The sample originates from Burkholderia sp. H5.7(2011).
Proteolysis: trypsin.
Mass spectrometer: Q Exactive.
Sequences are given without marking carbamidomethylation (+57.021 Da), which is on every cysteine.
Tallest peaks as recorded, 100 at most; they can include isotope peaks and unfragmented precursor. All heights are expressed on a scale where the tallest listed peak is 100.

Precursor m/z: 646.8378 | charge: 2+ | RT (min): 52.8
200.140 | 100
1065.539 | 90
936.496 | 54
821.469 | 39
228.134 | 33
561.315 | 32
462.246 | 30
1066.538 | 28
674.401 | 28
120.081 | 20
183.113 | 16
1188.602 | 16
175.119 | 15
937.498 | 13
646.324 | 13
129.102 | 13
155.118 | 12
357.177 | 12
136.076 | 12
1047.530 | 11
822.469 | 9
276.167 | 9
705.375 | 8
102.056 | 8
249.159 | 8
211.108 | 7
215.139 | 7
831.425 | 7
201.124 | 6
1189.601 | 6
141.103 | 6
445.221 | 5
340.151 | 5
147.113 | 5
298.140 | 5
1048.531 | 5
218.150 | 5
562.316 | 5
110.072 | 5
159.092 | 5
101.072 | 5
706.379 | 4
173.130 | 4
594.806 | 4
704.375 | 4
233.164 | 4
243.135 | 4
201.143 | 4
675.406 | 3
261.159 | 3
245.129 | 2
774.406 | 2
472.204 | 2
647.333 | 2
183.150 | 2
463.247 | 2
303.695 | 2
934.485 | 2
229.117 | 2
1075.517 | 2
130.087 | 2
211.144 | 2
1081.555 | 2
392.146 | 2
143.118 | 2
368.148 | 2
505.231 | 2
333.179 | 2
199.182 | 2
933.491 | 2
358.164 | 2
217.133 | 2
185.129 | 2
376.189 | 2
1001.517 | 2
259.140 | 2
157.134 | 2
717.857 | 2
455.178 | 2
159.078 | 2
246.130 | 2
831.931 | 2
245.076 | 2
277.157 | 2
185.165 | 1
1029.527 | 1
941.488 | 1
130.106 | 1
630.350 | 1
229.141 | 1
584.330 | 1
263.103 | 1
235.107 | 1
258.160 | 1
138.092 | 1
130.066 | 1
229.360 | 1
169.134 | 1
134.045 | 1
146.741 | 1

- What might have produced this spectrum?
  * NLEDFLVWTR (prob. 99%)

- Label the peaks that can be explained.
  175.119 -> y(1)+, 276.167 -> y(2)+, 462.246 -> y(3)+, 561.315 -> y(4)+, 674.401 -> y(5)+, 821.469 -> y(6)+, 936.496 -> y(7)+, 1065.539 -> y(8)+, 228.134 -> b(2)+, 357.177 -> b(3)+, 472.204 -> b(4)+, 831.425 -> b(7)+, 259.140 -> y(2)-NH3+, 445.221 -> y(3)-NH3+, 1047.530 -> y(8)-H2O+, 211.108 -> b(2)-NH3+, 340.151 -> b(3)-NH3+, 455.178 -> b(4)-NH3+, 200.140 -> a(2)+, 215.139 -> int. LE-CO, 233.164 -> int. FL-CO, 235.107 -> int. DF-CO, 243.135 -> int. LE, 245.076 -> int. ED, 261.159 -> int. FL, 263.103 -> int. DF, 358.164 -> int. LED, 376.189 -> int. DFL, 392.146 -> int. EDF, 505.231 -> int. LEDF, 102.056 -> Imm-E, 120.081 -> Imm-F, 159.092 -> Imm-W, 201.143 -> a(2)+ isotope, 463.247 -> y(3)+ isotope, 562.316 -> y(4)+ isotope, 675.406 -> y(5)+ isotope, 822.469 -> y(6)+ isotope, 937.498 -> y(7)+ isotope, 1048.531 -> y(8)-H2O+ isotope, 1066.538 -> y(8)+ isotope

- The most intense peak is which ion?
  At m/z 200.140 the ion is a(2)+, which denotes the first 2 residues (NL), charge 1+, minus CO.